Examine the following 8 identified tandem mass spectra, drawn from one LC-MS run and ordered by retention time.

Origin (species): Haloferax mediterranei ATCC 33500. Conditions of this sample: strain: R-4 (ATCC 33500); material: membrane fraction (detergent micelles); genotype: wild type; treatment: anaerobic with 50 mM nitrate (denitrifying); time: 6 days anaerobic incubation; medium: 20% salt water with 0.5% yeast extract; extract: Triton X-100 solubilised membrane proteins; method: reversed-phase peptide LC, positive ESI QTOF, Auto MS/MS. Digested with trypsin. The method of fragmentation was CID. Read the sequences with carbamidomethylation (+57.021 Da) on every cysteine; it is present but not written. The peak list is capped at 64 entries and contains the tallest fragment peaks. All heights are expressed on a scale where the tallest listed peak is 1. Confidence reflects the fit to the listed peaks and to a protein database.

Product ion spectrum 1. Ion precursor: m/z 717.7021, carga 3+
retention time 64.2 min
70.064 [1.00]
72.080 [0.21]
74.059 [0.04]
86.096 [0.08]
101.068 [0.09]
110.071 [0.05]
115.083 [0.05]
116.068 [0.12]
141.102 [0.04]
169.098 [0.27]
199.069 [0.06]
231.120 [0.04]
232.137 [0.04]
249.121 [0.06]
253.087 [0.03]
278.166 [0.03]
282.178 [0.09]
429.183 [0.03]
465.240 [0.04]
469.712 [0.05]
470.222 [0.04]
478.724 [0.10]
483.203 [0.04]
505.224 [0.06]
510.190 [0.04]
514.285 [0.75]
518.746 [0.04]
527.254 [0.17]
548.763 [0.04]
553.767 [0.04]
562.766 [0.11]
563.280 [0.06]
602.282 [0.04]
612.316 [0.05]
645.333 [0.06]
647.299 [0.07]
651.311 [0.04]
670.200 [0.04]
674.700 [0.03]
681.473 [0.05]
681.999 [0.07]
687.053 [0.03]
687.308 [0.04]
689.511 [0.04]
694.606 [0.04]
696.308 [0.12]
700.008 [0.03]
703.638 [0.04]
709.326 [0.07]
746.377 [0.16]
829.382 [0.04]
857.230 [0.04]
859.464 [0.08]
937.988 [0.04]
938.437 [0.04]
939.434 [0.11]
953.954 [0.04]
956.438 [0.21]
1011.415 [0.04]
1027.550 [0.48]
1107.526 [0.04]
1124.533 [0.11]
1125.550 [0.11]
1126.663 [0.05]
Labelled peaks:
ion	m/z
y(2) +GR	232.137
y(6)	645.333
y(7) +T	746.377
y(8) +I	859.464
y(10) +PA	1027.550
y(10)²⁺	514.285
y(18)²⁺	937.988
b(5)	612.316
b(8) +TDQ	956.438
b(8)²⁺	478.724
b(9)²⁺ +P	527.254
b(10) +A	1124.533
b(10)²⁺	562.766
b(8)-H2O	938.437
b(8)-NH3	939.434
b(8)-NH3²⁺	470.222
b(9)-NH3²⁺	518.746
b(10)-NH3	1107.526
b(10)-H2O²⁺	553.767
b(11)-H2O²⁺	602.282
a(2)	249.121
int. PA-CO	141.102
int. PA	169.098
int. PAI	282.178
immonium P	70.064
immonium V	72.080
immonium T	74.059
immonium L/I	86.096
immonium H	110.071
Rank 1: EFVVHTDQPAPAITNDLAGR (strong)

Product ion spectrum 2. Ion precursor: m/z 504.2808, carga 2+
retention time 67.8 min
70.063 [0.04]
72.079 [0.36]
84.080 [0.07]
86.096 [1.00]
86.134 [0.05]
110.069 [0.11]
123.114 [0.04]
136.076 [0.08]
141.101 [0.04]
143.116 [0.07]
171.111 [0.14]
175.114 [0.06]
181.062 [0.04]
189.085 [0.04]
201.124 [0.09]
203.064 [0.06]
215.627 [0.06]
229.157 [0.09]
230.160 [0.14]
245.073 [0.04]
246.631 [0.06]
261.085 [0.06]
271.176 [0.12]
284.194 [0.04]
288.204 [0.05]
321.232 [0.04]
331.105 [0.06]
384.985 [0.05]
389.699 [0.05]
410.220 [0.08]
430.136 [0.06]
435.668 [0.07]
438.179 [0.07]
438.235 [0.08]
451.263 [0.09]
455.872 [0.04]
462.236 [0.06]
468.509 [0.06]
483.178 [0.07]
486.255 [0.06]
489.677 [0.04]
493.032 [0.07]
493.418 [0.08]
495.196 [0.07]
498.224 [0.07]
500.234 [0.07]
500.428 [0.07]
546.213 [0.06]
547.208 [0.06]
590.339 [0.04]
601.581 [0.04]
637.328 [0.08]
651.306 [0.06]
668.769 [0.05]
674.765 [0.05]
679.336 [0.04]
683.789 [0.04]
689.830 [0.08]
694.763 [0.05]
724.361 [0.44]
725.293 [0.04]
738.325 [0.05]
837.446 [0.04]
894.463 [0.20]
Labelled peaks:
ion	m/z
y(2) +LR	288.204
y(5) +DSF	637.328
y(6) +S	724.361
y(7) +I	837.446
y(8) +G	894.463
b(2) +LG	171.111
b(3) +I	284.194
b(5) +SD	486.255
y(2)-NH3	271.176
y(7)-H2O²⁺	410.220
a(2)	143.116
immonium L/I	86.096
Rank 1: LGISDSFLR (very strong)

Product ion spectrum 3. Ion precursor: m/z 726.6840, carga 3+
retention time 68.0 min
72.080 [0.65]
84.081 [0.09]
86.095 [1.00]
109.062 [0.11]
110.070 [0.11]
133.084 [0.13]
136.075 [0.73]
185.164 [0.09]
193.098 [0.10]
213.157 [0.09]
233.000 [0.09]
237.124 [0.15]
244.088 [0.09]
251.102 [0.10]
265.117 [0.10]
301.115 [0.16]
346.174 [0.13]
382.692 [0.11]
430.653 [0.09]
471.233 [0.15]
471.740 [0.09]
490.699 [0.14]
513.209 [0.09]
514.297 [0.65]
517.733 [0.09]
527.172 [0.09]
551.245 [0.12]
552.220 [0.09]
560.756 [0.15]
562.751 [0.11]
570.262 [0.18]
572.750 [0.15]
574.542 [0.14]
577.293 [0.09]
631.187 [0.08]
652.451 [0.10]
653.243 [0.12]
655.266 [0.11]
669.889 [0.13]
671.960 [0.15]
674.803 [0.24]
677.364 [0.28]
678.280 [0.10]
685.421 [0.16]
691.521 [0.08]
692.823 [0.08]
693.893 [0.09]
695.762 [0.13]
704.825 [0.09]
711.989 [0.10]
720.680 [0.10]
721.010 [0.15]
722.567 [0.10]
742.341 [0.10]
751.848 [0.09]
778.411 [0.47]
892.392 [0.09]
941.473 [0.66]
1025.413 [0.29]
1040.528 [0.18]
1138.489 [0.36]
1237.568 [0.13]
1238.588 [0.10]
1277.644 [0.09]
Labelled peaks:
ion	m/z
y(4)	514.297
y(5) +Y	677.364
y(6) +T	778.411
y(7) +Y	941.473
y(7)²⁺	471.233
y(8) +V	1040.528
b(2) +DQ	244.088
b(3) +G	301.115
b(9)	1025.413
b(9)²⁺	513.209
b(10) +L	1138.489
b(11) +V	1237.568
b(10)-H2O²⁺	560.756
b(13)-H2O²⁺	742.341
prec-H2O³⁺	720.680
prec-NH3³⁺	721.010
int. YT-CO	237.124
int. YT	265.117
immonium V	72.080
immonium L/I	86.095
immonium H	110.070
immonium Y	136.075
Rank 1: DQGLHEDTELVYTYPIER (strong)

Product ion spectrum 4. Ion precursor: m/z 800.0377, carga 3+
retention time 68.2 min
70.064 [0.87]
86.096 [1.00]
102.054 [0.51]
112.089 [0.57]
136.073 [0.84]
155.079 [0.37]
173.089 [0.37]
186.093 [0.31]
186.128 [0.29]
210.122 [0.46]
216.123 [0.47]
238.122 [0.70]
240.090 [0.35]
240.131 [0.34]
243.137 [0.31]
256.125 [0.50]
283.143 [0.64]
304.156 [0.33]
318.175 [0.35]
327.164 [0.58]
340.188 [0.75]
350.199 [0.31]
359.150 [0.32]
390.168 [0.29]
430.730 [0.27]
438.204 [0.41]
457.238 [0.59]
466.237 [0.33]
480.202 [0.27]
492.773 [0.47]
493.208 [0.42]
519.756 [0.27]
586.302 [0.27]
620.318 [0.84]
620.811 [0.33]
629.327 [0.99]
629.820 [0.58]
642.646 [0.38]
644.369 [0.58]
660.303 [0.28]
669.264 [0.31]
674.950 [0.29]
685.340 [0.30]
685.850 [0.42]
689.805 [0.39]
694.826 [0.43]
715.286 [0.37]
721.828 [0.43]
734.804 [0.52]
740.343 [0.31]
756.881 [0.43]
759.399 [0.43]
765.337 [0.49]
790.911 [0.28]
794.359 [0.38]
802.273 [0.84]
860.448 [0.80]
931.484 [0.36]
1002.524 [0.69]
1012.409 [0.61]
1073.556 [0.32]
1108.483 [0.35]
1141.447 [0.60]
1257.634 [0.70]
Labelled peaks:
ion	m/z
y(5)	644.369
y(6) +D	759.399
y(7) +T	860.448
y(7)²⁺	430.730
y(8) +A	931.484
y(8)²⁺	466.237
y(9) +A	1002.524
y(10) +A	1073.556
y(12) +PS	1257.634
y(12)²⁺	629.327
b(6)	802.273
b(8) +PI	1012.409
b(9) +E	1141.447
y(8)-H2O²⁺	457.238
y(12)-H2O²⁺	620.318
y(12)-NH3²⁺	620.811
y(13)-NH3²⁺	685.340
a(2)	283.143
prec-NH3³⁺	794.359
int. PSAA	327.164
int. EPI	340.188
immonium P	70.064
immonium L/I	86.096
immonium E	102.054
immonium Y	136.073
Rank 1: YFSDCEPIEPSAAATDEQLVR (strong)

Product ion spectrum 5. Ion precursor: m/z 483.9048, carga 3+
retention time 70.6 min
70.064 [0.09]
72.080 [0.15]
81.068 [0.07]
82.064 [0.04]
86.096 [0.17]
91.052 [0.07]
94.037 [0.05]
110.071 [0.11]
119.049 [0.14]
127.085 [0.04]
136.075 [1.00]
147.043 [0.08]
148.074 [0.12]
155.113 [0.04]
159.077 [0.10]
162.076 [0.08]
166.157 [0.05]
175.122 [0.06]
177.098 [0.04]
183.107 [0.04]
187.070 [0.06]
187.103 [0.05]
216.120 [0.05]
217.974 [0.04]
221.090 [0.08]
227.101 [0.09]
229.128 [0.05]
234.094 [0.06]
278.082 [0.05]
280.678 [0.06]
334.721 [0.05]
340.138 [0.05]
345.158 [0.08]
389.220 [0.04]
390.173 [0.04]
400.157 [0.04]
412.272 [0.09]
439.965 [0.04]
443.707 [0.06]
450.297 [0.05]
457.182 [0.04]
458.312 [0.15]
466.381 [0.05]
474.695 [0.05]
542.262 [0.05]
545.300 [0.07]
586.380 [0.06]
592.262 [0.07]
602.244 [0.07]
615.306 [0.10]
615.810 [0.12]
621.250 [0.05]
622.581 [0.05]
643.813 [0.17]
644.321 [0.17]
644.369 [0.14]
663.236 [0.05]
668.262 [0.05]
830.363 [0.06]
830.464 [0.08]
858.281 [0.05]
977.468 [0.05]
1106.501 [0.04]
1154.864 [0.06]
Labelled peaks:
ion	m/z
y(1) +R	175.122
y(4) +LVA	458.312
y(6) +GE	644.369
y(7) +W	830.464
y(10)²⁺ +FDH	615.306
y(11)²⁺ +G	643.813
b(2) +YG	221.090
y(2)-NH3	229.128
b(5)-H2O	602.244
int. GE-CO	159.077
int. GE	187.070
int. GFDH	457.182
immonium V	72.080
immonium L/I	86.096
immonium H	110.071
immonium Y	136.075
y(10)²⁺ 13C	615.810
y(11)²⁺ 13C	644.321
Rank 1: YGFDHWGELVAR (very strong)

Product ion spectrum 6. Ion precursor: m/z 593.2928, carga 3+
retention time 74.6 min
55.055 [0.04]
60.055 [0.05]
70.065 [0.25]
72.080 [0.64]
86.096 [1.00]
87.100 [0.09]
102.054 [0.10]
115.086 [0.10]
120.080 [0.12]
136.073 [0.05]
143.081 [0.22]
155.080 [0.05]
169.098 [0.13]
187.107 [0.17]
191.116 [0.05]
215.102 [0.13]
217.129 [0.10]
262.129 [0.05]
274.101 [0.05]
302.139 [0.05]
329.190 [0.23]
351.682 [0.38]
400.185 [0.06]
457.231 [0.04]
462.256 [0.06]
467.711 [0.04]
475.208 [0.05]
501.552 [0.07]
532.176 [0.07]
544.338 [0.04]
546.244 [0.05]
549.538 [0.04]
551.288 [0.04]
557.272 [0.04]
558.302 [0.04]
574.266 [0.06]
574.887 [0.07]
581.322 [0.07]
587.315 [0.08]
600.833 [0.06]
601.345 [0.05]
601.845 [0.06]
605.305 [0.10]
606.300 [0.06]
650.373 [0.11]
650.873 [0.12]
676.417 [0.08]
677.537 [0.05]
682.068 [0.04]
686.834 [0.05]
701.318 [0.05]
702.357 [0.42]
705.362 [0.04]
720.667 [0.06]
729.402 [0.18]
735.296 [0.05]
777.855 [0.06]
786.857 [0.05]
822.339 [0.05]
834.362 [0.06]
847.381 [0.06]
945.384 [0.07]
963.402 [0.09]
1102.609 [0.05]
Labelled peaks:
ion	m/z
y(3) +PGR	329.190
y(5) +FE	605.305
y(6) +P	702.357
y(6)²⁺	351.682
b(2) +AA	143.081
b(5) +ADA	400.185
b(8) +GYD	735.296
b(9) +V	834.362
b(10) +E	963.402
b(10)-H2O	945.384
a(2)	115.086
int. PG	155.080
int. DV-CO	187.107
int. DV	215.102
int. DVEI	457.231
immonium P	70.065
immonium V	72.080
immonium L/I	86.096
immonium E	102.054
immonium F	120.080
immonium L/I 13C	87.100
Rank 1: AAADAGYDVEIPFEPGR (strong)

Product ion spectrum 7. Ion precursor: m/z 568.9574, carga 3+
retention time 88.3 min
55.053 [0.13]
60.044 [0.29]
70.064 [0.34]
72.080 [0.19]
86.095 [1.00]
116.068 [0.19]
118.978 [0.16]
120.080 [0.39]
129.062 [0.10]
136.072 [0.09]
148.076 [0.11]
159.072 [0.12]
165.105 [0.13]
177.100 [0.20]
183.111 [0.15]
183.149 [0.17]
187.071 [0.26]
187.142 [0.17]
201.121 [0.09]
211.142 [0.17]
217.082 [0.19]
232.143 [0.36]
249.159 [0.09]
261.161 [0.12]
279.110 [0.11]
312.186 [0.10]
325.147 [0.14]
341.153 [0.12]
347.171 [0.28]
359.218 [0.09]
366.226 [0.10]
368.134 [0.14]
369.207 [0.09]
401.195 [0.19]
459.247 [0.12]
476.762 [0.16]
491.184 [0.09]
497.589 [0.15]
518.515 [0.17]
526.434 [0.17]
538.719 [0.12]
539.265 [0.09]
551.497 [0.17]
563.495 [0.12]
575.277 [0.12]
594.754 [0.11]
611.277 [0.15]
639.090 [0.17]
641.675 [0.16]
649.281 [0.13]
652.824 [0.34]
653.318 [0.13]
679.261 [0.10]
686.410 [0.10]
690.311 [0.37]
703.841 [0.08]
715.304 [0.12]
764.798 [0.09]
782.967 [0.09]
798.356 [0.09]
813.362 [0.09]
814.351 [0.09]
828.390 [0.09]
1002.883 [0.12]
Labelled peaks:
ion	m/z
y(2) +GR	232.143
y(3) +D	347.171
y(5) +EV	575.277
y(6) +D	690.311
y(12)²⁺	652.824
b(2) +GE	187.071
b(4) +LT	401.195
immonium S	60.044
immonium P	70.064
immonium V	72.080
immonium L/I	86.095
immonium F	120.080
Rank 1: GELTPLFGSLDEVDGR (strong)

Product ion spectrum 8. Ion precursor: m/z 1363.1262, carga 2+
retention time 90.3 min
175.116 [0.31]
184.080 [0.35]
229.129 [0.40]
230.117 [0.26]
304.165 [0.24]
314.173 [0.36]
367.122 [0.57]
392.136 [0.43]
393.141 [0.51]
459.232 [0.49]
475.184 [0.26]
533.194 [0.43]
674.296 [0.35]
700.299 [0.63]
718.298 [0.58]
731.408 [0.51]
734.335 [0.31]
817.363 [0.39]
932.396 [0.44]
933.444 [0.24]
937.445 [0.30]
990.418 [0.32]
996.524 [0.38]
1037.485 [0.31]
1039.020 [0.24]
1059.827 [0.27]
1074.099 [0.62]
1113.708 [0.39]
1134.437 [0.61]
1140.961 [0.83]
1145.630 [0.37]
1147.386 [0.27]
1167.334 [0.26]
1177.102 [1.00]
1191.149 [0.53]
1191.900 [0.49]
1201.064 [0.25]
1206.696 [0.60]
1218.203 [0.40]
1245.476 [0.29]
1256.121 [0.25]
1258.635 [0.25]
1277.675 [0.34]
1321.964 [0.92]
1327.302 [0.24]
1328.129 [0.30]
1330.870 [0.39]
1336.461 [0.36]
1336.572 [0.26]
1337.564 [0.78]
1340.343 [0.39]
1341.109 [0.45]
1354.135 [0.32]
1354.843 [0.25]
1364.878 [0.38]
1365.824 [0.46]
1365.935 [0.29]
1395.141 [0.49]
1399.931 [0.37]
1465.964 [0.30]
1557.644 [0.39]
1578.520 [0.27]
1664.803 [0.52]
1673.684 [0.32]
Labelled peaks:
ion	m/z
y(1) +R	175.116
y(2) +E	304.165
y(6)	731.408
y(10)	1145.630
y(15)	1664.803
b(3) +SAA	230.117
b(7)	718.298
b(8) +V	817.363
b(9) +D	932.396
b(13)	1336.572
b(7)-H2O	700.299
prec-H2O²⁺	1354.135
Rank 1: SAAMDELVDEGAFDEVLSDKDAIER (strong)